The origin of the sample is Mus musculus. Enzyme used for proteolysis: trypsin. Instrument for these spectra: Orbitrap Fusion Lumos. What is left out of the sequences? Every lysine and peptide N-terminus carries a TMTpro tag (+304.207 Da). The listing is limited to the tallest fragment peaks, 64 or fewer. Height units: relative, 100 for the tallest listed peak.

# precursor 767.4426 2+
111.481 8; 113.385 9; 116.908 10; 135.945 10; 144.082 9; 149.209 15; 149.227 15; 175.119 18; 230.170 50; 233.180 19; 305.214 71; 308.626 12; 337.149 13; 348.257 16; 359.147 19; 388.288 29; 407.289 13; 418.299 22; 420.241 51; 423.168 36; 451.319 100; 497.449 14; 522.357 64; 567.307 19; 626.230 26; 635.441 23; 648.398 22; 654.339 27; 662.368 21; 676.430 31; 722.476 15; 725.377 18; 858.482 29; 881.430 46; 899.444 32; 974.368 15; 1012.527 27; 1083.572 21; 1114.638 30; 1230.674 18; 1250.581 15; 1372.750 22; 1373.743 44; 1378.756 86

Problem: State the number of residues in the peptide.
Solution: Peptide length = 9 residues.

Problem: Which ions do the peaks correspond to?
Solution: 451.319 [y1+ +K]; 522.357 [y2+ +A]; 635.441 [y3+ +I]; 722.476 [y4+ +S]; 1114.638 [y8+]; 420.241 [b1+ +N(+0.98)]; 567.307 [b2+ +F]; 654.339 [b3+ +S]; 725.377 [b4+ +A]; 899.444 [b6+ +SS]; 1012.527 [b7+ +I]; 1083.572 [b8+ +A]; 881.430 [b6-H2O+]; 305.214 [whole tag]

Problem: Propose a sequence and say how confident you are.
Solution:
1. N(+0.98)FSASSIAK (99%)

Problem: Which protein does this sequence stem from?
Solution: Triadin (Trdn, E9Q9K5), residues 75 to 83.

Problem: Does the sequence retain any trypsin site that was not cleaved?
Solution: It has none.

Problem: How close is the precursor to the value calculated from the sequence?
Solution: Theoretical m/z = 767.4421, thus error = +0.7 ppm.

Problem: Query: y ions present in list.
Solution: y1, y2, y3, y4 and y8.